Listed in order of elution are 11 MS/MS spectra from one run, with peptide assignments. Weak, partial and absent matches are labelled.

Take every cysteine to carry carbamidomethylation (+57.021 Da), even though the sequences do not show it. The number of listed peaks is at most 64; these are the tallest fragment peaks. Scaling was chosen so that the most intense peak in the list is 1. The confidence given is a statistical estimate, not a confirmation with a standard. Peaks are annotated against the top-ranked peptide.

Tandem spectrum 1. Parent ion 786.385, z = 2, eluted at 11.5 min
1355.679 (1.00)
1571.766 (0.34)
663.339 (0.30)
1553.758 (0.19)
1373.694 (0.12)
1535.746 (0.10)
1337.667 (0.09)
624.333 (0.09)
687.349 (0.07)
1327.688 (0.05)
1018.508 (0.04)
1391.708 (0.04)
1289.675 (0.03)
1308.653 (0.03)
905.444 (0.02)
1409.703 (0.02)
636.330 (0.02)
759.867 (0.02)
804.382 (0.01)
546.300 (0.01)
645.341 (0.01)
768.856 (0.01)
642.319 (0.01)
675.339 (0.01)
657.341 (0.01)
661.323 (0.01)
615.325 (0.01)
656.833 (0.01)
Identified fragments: none
Plausible peptides: unassigned

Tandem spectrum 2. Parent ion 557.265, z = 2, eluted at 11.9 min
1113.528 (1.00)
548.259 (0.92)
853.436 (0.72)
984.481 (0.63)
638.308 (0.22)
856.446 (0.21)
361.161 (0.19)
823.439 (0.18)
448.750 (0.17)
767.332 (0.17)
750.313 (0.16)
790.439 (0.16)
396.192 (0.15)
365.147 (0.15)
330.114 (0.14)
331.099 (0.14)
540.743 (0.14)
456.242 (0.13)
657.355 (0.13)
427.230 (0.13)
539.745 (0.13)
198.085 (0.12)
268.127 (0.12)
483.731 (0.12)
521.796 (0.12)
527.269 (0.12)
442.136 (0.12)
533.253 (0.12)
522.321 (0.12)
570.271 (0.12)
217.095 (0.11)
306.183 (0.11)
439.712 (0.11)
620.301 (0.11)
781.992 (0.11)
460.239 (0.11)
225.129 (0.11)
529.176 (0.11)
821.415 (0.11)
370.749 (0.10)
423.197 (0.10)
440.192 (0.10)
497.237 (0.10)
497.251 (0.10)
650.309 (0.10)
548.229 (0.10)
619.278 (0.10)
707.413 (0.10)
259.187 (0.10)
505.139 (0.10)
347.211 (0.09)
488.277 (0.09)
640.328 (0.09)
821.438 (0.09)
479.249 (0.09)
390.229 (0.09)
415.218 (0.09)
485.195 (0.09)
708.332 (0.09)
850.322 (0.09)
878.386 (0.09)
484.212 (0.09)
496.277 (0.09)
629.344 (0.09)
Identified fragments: none
Plausible peptides: no reliable match

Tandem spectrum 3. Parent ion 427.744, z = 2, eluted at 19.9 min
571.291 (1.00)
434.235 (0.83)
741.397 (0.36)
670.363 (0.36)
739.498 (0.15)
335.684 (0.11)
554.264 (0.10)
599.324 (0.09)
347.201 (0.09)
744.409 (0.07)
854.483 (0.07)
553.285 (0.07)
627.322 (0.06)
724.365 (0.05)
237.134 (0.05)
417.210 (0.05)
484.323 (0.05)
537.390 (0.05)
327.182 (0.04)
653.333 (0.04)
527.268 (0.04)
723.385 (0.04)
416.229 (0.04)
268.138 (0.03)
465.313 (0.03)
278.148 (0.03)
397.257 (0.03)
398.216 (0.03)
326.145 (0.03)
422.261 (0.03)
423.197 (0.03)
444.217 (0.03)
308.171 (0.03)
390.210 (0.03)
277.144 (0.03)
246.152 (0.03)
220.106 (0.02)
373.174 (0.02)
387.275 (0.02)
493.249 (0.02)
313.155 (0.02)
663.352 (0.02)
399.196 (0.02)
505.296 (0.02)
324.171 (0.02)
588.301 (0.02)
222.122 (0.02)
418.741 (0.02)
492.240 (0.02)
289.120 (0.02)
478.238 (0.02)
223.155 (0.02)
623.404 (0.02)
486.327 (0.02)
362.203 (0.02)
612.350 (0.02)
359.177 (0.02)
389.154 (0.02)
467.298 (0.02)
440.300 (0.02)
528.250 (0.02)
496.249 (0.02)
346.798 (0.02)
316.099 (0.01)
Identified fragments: none
Plausible peptides: unknown

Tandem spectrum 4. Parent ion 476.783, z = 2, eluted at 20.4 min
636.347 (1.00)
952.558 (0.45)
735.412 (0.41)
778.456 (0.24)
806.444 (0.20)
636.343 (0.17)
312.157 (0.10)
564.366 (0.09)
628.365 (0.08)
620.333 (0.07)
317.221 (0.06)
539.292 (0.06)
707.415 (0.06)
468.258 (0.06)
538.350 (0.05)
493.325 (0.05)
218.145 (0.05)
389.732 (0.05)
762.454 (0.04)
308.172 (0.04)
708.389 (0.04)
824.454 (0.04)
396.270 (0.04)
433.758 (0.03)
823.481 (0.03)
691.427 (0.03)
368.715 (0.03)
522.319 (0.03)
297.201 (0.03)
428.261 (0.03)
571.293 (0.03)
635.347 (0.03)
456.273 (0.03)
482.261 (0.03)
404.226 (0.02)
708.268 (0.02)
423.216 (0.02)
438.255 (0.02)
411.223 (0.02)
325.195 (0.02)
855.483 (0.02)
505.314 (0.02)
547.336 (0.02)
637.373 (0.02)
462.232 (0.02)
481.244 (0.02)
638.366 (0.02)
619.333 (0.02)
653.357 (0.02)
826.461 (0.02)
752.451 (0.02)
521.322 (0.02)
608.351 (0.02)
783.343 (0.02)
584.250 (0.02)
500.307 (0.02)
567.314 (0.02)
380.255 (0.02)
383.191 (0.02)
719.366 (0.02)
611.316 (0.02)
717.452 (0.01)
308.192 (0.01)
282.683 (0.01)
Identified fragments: none
Plausible peptides: unknown

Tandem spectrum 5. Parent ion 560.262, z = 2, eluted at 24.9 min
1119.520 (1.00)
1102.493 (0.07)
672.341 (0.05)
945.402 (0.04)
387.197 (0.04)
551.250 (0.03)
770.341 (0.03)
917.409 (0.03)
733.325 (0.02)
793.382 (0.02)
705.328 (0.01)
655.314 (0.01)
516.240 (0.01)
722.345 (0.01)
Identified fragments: none
Plausible peptides: unidentified

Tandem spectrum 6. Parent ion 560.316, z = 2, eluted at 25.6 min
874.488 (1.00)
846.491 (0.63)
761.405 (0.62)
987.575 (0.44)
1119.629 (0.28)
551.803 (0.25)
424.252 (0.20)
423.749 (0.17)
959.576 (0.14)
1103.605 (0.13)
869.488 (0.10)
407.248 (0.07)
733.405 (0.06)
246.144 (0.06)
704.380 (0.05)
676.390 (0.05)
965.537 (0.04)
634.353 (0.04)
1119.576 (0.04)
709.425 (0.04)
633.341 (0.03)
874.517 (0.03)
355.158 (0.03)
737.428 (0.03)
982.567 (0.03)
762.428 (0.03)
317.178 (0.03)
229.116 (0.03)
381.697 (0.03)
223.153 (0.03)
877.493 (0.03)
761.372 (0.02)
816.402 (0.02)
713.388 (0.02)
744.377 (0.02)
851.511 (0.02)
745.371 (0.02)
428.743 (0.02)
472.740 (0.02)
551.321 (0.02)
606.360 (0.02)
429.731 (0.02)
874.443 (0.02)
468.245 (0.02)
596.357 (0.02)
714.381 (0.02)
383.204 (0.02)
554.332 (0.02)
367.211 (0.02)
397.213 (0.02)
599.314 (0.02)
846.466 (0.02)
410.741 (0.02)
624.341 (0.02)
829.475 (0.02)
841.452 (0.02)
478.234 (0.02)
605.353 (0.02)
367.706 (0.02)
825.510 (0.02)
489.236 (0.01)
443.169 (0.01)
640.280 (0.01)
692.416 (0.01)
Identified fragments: none
Plausible peptides: no peptide assigned

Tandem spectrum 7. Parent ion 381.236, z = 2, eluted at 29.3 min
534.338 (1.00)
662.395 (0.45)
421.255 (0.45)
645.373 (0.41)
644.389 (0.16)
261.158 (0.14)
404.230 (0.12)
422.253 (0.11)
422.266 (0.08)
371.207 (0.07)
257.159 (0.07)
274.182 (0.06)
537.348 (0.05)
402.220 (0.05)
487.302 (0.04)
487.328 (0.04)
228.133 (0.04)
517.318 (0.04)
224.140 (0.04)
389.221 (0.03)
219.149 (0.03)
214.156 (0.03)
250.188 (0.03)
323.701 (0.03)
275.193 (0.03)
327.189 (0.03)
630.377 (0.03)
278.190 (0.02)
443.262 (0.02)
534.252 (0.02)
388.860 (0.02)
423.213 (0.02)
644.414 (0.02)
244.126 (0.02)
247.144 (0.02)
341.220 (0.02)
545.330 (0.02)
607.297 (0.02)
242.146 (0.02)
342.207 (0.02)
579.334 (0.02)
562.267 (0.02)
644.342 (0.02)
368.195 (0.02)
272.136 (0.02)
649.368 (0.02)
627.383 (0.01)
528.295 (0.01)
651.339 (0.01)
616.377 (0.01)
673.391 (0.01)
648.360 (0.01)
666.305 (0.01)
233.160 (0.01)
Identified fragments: none
Plausible peptides: not identified

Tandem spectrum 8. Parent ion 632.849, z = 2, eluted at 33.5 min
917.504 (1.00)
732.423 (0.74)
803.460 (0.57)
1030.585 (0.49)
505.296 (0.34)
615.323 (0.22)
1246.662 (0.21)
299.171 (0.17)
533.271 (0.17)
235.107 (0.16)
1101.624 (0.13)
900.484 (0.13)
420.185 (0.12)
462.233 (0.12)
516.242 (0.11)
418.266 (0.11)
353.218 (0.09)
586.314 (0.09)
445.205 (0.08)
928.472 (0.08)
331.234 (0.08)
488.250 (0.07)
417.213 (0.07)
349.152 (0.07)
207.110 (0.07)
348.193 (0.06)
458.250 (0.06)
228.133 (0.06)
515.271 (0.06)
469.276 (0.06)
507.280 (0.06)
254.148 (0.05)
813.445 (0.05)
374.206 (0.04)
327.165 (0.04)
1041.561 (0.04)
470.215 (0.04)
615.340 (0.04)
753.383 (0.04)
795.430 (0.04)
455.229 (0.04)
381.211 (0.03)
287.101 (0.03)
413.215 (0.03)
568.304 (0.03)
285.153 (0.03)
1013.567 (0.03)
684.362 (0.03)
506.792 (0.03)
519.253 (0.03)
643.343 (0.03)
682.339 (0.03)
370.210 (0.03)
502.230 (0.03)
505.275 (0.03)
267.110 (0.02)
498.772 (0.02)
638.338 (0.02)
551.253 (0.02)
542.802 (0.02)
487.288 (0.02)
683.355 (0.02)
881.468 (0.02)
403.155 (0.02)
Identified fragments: none
Plausible peptides: unidentified

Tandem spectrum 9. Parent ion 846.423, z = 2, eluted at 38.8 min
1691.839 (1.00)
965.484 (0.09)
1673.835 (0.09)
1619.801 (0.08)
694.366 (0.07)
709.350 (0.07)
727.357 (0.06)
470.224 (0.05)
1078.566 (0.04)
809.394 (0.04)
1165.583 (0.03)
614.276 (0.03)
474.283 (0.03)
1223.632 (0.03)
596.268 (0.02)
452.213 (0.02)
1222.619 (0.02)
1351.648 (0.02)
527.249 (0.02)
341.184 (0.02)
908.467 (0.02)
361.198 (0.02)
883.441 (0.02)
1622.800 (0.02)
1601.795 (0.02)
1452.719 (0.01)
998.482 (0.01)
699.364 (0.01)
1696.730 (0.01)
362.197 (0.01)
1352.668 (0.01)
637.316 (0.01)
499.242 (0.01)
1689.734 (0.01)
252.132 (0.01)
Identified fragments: none
Plausible peptides: no confident match

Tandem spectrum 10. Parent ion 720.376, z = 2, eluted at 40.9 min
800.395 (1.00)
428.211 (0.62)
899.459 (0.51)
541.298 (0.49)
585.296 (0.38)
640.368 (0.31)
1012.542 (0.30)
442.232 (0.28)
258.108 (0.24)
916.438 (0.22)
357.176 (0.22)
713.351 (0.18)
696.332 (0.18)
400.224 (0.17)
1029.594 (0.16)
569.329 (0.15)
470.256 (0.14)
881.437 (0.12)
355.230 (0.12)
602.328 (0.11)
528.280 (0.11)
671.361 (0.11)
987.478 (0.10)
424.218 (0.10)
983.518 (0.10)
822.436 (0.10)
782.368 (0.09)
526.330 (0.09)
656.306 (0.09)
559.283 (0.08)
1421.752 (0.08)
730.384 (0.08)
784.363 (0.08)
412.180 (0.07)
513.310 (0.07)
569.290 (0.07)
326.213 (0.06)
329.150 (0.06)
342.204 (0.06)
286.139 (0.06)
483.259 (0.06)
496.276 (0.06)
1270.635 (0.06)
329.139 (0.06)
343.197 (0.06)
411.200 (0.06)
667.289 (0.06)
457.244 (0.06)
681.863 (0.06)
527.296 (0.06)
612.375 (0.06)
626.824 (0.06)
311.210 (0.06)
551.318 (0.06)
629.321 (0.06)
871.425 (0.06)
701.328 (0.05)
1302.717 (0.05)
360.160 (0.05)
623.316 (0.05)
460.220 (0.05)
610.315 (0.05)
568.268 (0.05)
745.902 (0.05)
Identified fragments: none
Plausible peptides: unassigned

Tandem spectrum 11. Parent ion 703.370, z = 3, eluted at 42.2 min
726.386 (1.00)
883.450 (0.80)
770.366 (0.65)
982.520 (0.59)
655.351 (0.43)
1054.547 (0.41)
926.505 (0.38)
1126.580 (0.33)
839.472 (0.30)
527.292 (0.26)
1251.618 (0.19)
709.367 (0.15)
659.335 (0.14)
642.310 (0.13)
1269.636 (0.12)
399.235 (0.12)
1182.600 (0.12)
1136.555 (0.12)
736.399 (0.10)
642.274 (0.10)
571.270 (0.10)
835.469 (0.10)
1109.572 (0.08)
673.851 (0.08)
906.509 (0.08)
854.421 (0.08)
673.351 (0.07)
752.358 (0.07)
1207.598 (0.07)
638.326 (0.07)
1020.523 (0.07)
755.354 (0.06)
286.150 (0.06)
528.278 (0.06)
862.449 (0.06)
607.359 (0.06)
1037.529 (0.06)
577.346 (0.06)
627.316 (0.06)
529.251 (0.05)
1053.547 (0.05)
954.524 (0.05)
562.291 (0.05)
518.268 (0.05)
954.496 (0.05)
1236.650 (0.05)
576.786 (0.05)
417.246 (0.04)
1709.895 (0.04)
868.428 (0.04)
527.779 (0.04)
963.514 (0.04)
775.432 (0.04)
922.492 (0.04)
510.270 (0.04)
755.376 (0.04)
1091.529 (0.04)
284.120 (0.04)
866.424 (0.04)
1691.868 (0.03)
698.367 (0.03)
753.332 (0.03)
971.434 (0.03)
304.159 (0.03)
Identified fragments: none
Plausible peptides: no confident match
Seems to contain ions of: SIADDAVETFLAR [z=2] - 607.359 [y5] | 736.399 [y6] | 835.469 [y7] | 906.509 [y8] | 1136.555 [y10] | 1207.598 [y11]

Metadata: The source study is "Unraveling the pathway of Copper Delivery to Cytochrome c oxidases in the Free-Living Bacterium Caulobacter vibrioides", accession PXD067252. The sample was taken from Caulobacter vibrioides NA1000. Sample conditions: strain: NA1000; material: whole cells. Digest: trypsin. Instrument | timsTOF Pro.